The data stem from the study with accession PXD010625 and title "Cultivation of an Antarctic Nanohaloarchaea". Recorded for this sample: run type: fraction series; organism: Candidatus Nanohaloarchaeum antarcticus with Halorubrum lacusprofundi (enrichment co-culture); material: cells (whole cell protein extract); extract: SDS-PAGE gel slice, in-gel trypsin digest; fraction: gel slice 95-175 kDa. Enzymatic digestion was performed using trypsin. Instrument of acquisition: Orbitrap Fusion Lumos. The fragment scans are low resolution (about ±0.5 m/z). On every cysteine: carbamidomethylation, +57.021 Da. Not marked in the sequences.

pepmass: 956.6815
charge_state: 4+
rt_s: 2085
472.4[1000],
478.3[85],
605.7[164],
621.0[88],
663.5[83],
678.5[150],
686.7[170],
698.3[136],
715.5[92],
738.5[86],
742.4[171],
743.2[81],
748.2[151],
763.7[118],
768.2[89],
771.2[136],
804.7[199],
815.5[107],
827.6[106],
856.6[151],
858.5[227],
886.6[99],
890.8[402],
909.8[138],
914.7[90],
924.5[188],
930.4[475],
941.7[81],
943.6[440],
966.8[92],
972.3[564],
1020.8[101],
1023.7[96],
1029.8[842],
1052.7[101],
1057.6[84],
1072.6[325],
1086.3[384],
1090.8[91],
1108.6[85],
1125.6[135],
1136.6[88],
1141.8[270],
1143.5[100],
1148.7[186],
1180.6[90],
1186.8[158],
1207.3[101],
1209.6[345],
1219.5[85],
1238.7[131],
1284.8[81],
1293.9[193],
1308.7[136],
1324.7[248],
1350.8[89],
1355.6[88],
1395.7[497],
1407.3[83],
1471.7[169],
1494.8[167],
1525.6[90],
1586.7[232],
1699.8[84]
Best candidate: LGPNGDDFGHDLGDDQIDYGDLVADHEGAEVDPVTR
Estimated confidence: very strong, 99%
Next best: none
Molecular formula: C162H239N45O63 | Calculated mass: 3822.6881 Da | Precursor error: +2.3 ppm | Intensity explained: 55% | Bonds covered: 18 of 35 | Neutral mass: 3822.697 Da | Residues whose order the peaks leave open: L1-D7, F8-D11, G13-D15, G20-D21, E30-D32, P33-R36
Fragment assignments:
mz,ion
472.4,y4
763.7,b15^2
804.7,y15^2
815.5,y7
827.6,b16^2
886.6,y8
890.8,y17^2
941.7,b18^2
943.6,y9
972.3,y18^2
1029.8,y19^2
1052.7,y29^3
1072.6,y10
1086.3,y20^2
1125.6,b11
1209.6,y11
1238.7,b12
1284.8,y24-18^2
1293.9,y24^2
1324.7,y12
1395.7,y13
1494.8,y14
1525.6,b15